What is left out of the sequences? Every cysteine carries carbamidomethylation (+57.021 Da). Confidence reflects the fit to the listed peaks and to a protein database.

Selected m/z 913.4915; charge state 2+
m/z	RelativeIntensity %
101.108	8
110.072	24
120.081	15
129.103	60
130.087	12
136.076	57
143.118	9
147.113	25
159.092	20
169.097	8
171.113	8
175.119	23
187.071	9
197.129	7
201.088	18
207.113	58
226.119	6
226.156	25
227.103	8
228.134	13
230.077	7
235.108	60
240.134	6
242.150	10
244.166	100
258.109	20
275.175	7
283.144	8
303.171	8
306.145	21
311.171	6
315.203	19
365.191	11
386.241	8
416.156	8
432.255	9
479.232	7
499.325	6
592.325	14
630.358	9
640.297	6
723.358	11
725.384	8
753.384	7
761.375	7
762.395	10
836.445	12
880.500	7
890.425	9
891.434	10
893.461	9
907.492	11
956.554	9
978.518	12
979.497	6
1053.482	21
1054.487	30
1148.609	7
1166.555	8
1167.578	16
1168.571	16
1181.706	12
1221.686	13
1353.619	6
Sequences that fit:
* AYAEGLGGLNHIMIAAPK (90%)
Mods: none; Monoisotopic mass: 1824.9556 Da; Protein match: UPF0135 protein (NCU06108, Q7S5H9); Position in protein: 229-246; Protein's organism: Neurospora crassa; Precursor neutral mass: 1824.968 Da
Fragment ions: 101.108 [imm K], 110.072 [imm H], 129.103 [y1-H2O], 130.087 [y1-NH3], 136.076 [imm Y], 143.118 [internal-GL-CO], 147.113 [y1], 169.097 [internal-AP], 171.113 [internal-GL], 187.071 [internal-EG], 201.088 [internal-AE], 207.113 [a2], 226.156 [y2-H2O], 228.134 [internal-LN], 235.108 [b2], 240.134 [internal-AAP], 244.166 [y2], 258.109 [internal-AEG], 306.145 [b3], 315.203 [y3], 365.191 [internal-LNH], 386.241 [y4], 499.325 [y5], 880.500 [y8], 1221.686 [y12]

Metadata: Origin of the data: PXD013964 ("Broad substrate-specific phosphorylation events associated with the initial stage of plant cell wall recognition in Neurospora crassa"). The sample comes from Neurospora crassa. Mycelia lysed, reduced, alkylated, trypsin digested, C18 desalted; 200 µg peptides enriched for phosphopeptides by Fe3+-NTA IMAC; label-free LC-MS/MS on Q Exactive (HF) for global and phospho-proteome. Conditions of this sample: strain: FGSC 2489; genotype: wild type; medium: Vogel's salts, pre-grown on 2% sucrose; treatment: D-galacturonic acid + L-rhamnose; dose: 1 mM each; time: 2 minute. Proteins were proteolysed with trypsin.